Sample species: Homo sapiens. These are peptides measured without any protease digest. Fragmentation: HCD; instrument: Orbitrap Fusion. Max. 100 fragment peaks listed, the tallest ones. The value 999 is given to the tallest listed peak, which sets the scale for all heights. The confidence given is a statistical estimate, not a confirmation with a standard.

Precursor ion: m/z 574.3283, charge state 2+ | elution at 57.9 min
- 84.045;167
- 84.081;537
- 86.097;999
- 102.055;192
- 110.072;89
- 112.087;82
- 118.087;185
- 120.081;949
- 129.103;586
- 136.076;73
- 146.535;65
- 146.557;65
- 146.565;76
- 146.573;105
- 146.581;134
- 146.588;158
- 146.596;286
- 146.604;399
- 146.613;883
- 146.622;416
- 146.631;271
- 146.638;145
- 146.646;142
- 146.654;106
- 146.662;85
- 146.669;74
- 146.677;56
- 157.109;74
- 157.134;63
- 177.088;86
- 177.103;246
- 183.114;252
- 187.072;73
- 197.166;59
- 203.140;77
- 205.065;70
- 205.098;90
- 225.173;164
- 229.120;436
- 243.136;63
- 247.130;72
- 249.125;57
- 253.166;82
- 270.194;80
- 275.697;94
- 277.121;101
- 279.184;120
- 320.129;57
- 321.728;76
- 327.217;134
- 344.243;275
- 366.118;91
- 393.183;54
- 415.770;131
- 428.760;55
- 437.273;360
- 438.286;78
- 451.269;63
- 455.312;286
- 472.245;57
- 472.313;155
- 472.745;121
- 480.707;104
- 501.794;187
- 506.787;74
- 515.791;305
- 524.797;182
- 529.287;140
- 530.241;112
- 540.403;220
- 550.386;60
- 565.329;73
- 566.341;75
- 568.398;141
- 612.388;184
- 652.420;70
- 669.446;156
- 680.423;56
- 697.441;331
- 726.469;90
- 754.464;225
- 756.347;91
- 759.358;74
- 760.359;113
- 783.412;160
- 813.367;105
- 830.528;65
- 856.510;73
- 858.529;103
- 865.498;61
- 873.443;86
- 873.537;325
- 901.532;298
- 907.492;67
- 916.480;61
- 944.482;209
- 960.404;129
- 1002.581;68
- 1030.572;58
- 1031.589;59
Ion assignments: 118.087 = y(1), 247.130 = y(2), 270.194 = b(2), 327.217 = b(3), 455.312 = b(4), 568.398 = b(5), 697.441 = b(6), 754.464 = b(7), 901.532 = b(8), 451.269 = b(8)++, 1030.572 = b(9), 515.791 = b(9)++, 229.120 = y(2)-H2O, 253.166 = b(2)-NH3, 438.286 = b(4)-NH3, 550.386 = b(5)-H2O, 275.697 = b(5)-H2O++, 506.787 = b(9)-H2O++, 540.403 = a(5), 669.446 = a(6), 726.469 = a(7), 873.537 = a(8), 1002.581 = a(9), 565.329 = precursor-H2O++, 84.045 = immonium E-H2O, 84.081 = immonium K-NH3, 86.097 = immonium L/I, 102.055 = immonium E, 112.087 = immonium R-NH3, 120.081 = immonium F
Putative peptide: RIGKIEGFEV [99%]
Chemical formula: C52H86N14O15; Monoisotopic mass: 1146.6397 Da; Share of listed intensity explained: 41%; Bond coverage: 8 of 9; From protein: Protein phosphatase 1 regulatory subunit 7 (PPP1R7, Q15435); Position in protein: 87-96; Residues the ladder does not order: R1-I2